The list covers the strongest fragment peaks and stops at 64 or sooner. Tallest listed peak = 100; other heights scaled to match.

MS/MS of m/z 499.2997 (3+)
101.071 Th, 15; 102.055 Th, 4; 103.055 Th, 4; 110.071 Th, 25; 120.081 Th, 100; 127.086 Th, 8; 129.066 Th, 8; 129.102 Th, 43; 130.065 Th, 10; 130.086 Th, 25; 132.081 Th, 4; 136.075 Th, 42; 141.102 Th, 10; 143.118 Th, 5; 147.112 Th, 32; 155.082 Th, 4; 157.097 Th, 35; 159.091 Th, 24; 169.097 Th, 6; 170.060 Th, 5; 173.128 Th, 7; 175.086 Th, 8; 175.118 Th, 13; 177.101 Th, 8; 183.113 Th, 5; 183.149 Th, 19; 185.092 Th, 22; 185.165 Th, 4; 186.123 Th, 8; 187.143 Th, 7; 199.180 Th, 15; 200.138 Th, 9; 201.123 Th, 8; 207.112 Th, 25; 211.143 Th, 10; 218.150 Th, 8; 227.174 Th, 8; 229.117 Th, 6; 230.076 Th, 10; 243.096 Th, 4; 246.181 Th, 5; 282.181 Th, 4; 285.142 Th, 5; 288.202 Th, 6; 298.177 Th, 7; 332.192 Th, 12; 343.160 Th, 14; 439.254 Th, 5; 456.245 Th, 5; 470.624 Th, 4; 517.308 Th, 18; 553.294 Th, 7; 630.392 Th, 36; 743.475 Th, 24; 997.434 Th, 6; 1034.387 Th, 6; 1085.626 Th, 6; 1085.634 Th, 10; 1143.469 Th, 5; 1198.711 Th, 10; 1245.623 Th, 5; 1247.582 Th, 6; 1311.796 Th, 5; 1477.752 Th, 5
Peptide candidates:
* SPLLDNLLLK(+57.02)NAK: 90%
Mods: carbamidomethylation on K10 | Elemental formula: C67H118N18O20 | Intensity explained: 40% | Bonds covered: 9 of 12 | Order taken from the database: S1-P2, D5-L7
Peak annotations: 147.112 = y_1 +K, 218.150 = y_2 +A, 332.192 = y_3 +N, 517.308 = y_4 +K(+57.02), 630.392 = y_5 +L, 743.475 = y_6 +L, 1085.634 = y_9 +DNL, 1198.711 = y_10 +L, 1311.796 = y_11 +L, 185.092 = b_2 +SP, 298.177 = b_3 +L, 129.102 = y_1-H2O, 130.086 = y_1-NH3, 200.138 = y_2-H2O, 201.123 = y_2-NH3, 157.097 = a_2, 343.160 = internal LDN, 439.254 = internal PLLD, 456.245 = internal LLDN, 553.294 = internal PLLDN

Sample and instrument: Digestion was done with trypsin. MS instrument: Q Exactive. Charge deconvolution was applied to those fragments whose charge was readable.